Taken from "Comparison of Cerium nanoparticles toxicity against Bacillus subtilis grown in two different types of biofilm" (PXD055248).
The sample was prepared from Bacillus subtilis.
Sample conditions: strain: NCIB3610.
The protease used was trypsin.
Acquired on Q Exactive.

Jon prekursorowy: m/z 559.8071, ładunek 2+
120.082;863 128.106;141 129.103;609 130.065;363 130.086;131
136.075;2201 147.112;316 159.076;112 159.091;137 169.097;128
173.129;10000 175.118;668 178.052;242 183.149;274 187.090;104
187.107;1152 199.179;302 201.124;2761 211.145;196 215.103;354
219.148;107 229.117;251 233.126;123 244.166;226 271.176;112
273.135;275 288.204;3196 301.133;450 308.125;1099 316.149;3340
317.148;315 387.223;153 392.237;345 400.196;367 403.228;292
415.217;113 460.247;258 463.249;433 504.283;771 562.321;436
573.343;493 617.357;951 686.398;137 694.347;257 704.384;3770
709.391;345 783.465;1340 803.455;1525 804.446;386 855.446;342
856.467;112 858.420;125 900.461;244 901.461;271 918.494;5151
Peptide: SIDVSLTDLR, probability 99%
Modified residues: none
Bond coverage: 8 of 9
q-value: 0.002
Taxon: Bacillus subtilis
Peptide ends: one end was not made by the enzyme
Stretches of unproven order: S1-I2
Peak identities:
internal VS-H2O	169.097
a2	173.129
y1	175.118
internal VS	187.107
b2	201.124
internal DV	215.103
internal ID	229.117
y2-NH3	271.176
y2	288.204
b3	316.149
a4	387.223
y3	403.228
b4	415.217
y4	504.283
y5	617.357
y6	704.384
y7	803.455
y8-H2O	900.461
y8-NH3	901.461
y8	918.494